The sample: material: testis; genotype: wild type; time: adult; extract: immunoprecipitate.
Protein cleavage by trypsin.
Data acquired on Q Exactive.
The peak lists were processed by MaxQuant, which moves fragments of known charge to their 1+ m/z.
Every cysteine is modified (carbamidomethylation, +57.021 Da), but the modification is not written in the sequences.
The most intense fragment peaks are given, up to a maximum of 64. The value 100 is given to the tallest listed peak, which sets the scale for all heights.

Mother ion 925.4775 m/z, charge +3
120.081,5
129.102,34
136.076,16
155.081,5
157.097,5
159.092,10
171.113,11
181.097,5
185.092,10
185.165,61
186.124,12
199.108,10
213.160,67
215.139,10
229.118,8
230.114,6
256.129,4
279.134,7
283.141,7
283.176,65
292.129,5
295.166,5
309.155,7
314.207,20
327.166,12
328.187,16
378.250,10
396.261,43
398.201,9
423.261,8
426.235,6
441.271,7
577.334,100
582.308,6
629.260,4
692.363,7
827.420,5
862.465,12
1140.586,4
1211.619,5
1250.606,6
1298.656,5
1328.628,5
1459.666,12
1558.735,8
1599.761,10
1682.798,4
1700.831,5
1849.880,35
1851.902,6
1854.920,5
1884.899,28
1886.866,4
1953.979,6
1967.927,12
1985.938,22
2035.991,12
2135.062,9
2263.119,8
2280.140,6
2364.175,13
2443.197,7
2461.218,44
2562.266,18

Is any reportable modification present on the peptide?
No, none to report.

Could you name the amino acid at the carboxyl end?
Tyrosine, written Y.

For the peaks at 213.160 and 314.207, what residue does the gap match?
gap=101.047; residue=threonine (T); residue mass=101.048

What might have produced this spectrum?
VLTPTQVMNRPSSISWDGLDPGKLY
Confidence: near certain, 99%

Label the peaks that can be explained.
577.334 is y5; 213.160 is b2; 283.176 is PGK internal; 185.165 is a2; 2461.218 is y22; 396.261 is PGKL internal; 314.207 is b3; 2562.266 is y23; 136.076 is imm Y; 2364.175 is y21; 327.166 is PTQ internal; 186.124 is GK internal; 2035.991 is y18; 862.465 is y8; 171.113 is GL internal; 215.139 is LT internal; 199.108 is TP internal; 185.092 is PS internal; 159.092 is imm W; 398.201 is DPGK internal; 2135.062 is y19; 2263.119 is y20; 423.261 is y3; 229.118 is LD internal; 309.155 is PTQ-H2O internal; 2443.197 is y22-H2O; 692.363 is y6; 426.235 is PTQV internal; 1250.606 is y11; 230.114 is TQ internal; 155.081 is PG internal; 157.097 is PS-CO internal; 181.097 is TP-H2O internal; 295.166 is y2

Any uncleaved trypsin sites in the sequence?
The peptide has 1, after K23.

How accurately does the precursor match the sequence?
Calc. m/z 925.4776, error -0.1 ppm.

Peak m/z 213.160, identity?
m/z 213.160 is identified as b2, representing the first 2 residues (VL), charge 1+.